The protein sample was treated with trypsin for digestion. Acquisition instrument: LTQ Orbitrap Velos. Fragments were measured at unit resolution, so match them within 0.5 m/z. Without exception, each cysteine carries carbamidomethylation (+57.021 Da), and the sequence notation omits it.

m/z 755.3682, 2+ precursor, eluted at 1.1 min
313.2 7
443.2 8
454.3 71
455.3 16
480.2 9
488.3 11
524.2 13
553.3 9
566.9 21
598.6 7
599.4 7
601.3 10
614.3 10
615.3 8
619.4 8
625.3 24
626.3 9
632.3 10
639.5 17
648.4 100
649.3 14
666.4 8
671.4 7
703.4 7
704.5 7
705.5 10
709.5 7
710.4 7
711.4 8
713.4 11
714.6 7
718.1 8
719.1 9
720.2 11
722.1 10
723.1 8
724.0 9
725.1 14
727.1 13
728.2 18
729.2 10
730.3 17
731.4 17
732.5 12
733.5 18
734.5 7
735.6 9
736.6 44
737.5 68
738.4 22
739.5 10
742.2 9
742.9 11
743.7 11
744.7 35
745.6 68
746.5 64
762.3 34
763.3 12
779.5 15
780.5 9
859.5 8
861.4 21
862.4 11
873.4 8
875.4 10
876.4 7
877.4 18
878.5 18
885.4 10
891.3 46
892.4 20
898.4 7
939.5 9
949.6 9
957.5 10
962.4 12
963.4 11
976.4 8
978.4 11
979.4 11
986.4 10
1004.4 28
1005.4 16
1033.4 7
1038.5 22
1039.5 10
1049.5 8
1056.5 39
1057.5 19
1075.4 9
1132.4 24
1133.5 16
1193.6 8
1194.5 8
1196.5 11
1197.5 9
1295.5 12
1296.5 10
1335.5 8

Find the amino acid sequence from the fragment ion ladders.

The uncharged mass of the precursor at m/z 755.3682 (2+) is 1508.722 Da.

y series read C-terminus first; origin at water plus a proton (19.018):
y ion 524.2: +505.2 = a gap, left open
y ion 625.3: +101.1 = T
y ion 762.3: +137.0 = H
y ion 891.3: +129.0 = E
y ion 1004.4: +113.1 = L/I
y ion 1075.4: +71.0 = A
y ion 1132.4: +57.0 = G
y ion 1295.5: +163.1 = Y
Interval from the last y ion to the full peptide (MH+): 214.2 = a gap (could be D + V, or L/I + T, in either order)

With a proton (1.007) as the starting point, the b ladder from the N-terminus reads:
b ion 619.4: +618.4 = a gap, left open
b ion 885.4: +266.0 = a gap (could be E + H, in either order)
b ion 986.4: +101.0 = T
b ion 1335.5: +349.1 = a gap (could be W + Y, in either order)
Remaining mass between the last b ion and MH+ - H2O: 156.2 = R

Reading, N- to C-terminus: [gap 214.2]YGALEHT[gap 349.1]R (unresolved stretches are given as masses). L is written for L/I.

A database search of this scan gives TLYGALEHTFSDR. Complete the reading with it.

The gap of 214.2 is TL, calculated 214.132.
The gap of 349.1 is FSD, calculated 349.127.
Total: 1508.726 Da calculated, 1508.722 Da from the precursor.

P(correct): 0.99
Peak annotations: 443.2 is b8++ | 488.3 is b5-H2O | 524.2 is y4 | 566.9 is y10++ | 601.3 is b6-H2O | 619.4 is b6 | 625.3 is y5 | 626.3 is y5 isotope | 648.4 is y11++ | 730.3 is b7-H2O | 762.3 is y6 | 763.3 is y6 isotope | 873.4 is y7-H2O | 885.4 is b8 | 891.3 is y7 | 892.4 is y7 isotope | 986.4 is b9 | 1004.4 is y8 | 1005.4 is y8 isotope | 1075.4 is y9 | 1132.4 is y10 | 1295.5 is y11 | 1296.5 is y11 isotope | 1335.5 is b12